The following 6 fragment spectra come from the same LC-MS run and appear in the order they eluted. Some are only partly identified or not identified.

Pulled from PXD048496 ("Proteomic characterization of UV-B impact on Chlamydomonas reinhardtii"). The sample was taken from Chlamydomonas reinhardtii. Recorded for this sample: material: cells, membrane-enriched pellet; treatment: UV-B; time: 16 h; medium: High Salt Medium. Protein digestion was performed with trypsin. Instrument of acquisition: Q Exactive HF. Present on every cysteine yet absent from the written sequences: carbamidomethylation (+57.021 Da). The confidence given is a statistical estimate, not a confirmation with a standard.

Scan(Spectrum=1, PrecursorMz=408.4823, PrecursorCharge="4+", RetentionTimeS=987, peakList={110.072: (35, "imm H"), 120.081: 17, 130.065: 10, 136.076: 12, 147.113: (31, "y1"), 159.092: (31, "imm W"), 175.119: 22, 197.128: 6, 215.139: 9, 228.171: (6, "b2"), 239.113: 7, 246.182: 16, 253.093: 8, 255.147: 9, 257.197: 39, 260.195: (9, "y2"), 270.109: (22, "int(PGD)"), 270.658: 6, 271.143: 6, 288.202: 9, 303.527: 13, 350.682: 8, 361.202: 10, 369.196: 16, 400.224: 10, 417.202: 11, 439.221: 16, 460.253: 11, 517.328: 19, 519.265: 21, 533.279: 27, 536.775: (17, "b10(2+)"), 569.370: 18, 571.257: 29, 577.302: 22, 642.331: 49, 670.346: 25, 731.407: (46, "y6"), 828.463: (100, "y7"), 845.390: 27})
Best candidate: KVHTVTHPGDLWLK (90%)
Elemental formula: C76H119N21O19
Calculated monoisotopic mass: 1629.8991 Da
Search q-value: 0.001
Neutral mass: 1629.900 Da
Stretches of unproven order: K1-V2, H3-H7, G9-D10, L11-W12

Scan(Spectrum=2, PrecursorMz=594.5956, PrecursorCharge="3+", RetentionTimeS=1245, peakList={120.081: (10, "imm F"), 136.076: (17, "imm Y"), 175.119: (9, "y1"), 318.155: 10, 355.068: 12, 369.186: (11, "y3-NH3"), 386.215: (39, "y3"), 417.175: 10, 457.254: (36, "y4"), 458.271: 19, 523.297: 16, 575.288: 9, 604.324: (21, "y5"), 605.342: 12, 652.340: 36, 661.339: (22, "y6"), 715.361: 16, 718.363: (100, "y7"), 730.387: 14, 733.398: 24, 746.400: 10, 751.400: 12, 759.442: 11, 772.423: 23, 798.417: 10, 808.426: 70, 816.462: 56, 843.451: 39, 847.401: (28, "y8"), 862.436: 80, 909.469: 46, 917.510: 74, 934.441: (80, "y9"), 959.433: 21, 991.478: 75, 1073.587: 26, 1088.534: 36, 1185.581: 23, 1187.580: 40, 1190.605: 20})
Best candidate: [-17.0265]-QAYSGETQSEGGFAPNR (99%)
Elemental formula: C75H108N22O29
Calculated monoisotopic mass: 1780.7653 Da
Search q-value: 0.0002
Neutral mass: 1780.765 Da
Stretches of unproven order: Q1-Q8, P15-N16

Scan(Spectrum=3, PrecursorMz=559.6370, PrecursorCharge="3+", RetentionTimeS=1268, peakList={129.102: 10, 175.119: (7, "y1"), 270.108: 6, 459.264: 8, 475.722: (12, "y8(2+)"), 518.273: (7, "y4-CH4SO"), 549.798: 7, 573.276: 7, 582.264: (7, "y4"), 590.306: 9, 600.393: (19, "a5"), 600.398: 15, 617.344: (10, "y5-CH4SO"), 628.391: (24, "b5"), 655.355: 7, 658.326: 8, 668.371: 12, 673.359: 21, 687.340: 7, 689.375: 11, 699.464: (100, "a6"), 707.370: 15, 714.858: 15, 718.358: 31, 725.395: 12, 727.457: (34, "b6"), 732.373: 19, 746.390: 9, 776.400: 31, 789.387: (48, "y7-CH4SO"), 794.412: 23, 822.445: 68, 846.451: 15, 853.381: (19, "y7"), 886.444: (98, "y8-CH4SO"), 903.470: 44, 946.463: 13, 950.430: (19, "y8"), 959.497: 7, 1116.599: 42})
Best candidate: FRKPVVPGDVLM[+15.9949]M[+15.9949]R (90%)
Elemental formula: C74H125N21O19S2
Calculated monoisotopic mass: 1675.8902 Da
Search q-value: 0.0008
Neutral mass: 1675.889 Da
Stretches of unproven order: F1-V5, G8-V10, L11-M13

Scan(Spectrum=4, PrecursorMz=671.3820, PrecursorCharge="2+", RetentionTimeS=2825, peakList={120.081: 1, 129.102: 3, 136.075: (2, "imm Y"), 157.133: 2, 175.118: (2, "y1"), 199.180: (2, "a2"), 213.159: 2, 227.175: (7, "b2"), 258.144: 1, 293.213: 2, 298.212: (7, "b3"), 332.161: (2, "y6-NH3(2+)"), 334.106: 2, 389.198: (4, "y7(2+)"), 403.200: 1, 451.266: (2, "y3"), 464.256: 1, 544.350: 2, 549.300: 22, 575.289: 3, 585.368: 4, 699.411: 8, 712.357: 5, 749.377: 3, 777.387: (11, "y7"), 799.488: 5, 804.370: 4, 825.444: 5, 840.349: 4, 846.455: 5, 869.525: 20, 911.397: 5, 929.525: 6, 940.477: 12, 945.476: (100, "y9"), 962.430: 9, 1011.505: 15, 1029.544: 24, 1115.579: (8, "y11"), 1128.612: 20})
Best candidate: LLAVPAPGGDLYR (98%)
Elemental formula: C62H100N16O17
Calculated monoisotopic mass: 1340.7452 Da
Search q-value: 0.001
Neutral mass: 1340.749 Da
Stretches of unproven order: P5-A6, P7-D10, L11-Y12
Likely interfering peptide: AIM[+15.9949]ADLYPSFAK/2 at m/z 671.84, with b4 403.200 | y5 549.300 | y7 825.444 | y8 940.477 | y9 1011.505

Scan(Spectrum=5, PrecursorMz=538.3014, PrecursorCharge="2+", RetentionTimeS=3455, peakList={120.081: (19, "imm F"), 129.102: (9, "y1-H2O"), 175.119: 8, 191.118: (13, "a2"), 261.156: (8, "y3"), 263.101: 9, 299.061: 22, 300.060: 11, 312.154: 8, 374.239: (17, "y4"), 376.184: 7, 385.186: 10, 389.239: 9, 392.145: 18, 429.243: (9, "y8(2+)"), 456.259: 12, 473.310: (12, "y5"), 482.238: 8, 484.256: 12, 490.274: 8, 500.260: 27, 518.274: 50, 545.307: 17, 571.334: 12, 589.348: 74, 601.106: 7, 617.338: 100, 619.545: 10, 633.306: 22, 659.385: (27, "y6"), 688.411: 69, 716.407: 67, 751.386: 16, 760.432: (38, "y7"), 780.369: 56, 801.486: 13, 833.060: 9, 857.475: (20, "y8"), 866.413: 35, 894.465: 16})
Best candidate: AFPTWVIGGK (99%)
Elemental formula: C53H78N12O12
Calculated monoisotopic mass: 1074.5862 Da
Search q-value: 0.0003
Neutral mass: 1074.588 Da
Stretches of unproven order: A1-F2, G8-K10

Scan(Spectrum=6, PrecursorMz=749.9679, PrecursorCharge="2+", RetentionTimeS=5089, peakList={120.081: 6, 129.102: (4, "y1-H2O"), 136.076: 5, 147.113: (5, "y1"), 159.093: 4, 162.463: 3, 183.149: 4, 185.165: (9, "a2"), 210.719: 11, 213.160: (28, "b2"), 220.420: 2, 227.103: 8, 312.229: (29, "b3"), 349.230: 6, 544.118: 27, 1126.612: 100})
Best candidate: LVVVPTVTVLTVMK (60%)
Neutral mass: 1497.921 Da